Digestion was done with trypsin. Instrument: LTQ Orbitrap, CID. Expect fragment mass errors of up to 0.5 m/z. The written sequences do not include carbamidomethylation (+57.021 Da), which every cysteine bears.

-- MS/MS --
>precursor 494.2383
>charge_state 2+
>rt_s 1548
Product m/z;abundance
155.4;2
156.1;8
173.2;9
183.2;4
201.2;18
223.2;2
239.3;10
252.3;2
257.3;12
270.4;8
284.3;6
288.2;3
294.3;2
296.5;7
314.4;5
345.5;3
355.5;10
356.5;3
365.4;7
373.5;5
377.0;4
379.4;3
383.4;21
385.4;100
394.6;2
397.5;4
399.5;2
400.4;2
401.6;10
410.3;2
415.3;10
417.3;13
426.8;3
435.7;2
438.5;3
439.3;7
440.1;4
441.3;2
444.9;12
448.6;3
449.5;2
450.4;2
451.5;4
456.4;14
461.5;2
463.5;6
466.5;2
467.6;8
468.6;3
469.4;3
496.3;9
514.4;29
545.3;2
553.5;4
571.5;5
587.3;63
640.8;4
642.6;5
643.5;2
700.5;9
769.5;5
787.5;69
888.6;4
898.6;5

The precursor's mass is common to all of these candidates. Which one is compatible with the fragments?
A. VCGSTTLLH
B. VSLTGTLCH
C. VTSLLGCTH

Result: C, VTSLLGCTH.

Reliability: almost certain, 99%
Fragment ions: 156.1 = y(1) | 257.3 = y(2) | 417.3 = y(3) | 587.3 = y(5) | 700.5 = y(6) | 787.5 = y(7) | 888.6 = y(8) | 444.9 = y(8)^2 | 201.2 = b(2) | 288.2 = b(3) | 401.6 = b(4) | 514.4 = b(5) | 571.5 = b(6) | 239.3 = y(2)-H2O | 456.4 = y(4)-H2O | 769.5 = y(7)-H2O | 385.4 = y(7)-H2O^2 | 183.2 = b(2)-H2O | 270.4 = b(3)-H2O | 383.4 = b(4)-H2O | 496.3 = b(5)-H2O | 553.5 = b(6)-H2O | 173.2 = a(2)